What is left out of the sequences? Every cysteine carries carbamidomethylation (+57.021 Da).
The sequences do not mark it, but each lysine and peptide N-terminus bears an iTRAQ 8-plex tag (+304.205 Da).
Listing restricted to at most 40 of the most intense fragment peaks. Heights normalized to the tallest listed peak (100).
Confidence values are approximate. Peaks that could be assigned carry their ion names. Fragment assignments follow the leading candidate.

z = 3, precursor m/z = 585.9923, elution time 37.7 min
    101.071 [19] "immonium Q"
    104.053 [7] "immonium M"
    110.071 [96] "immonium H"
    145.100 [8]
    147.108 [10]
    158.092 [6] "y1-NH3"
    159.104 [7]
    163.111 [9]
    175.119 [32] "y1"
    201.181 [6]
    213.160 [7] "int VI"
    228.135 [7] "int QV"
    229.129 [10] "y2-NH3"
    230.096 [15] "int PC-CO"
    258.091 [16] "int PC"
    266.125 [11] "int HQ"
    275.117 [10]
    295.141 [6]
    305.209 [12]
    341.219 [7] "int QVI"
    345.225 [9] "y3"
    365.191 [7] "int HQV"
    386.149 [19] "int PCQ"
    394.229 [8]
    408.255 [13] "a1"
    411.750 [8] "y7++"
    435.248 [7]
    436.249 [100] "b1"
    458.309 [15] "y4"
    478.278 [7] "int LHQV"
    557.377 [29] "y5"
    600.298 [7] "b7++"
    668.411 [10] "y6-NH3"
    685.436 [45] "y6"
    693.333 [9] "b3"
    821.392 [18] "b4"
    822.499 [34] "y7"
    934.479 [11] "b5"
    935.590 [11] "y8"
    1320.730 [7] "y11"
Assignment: MPCQLHQVIVAR [firm]
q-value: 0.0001
Measured neutral mass: 1754.955 Da
Residues whose order the peaks leave open: P2-C3, V10-A11

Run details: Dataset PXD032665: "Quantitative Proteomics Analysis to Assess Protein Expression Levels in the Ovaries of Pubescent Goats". organism=Capra hircus. Conditions of this sample: strain: Anhui white goat; material: ovary; itraq mix: prepubertal and pubertal ovaries. Peptides were produced with trypsin as the protease. What were the spectra measured on? Q Exactive HF.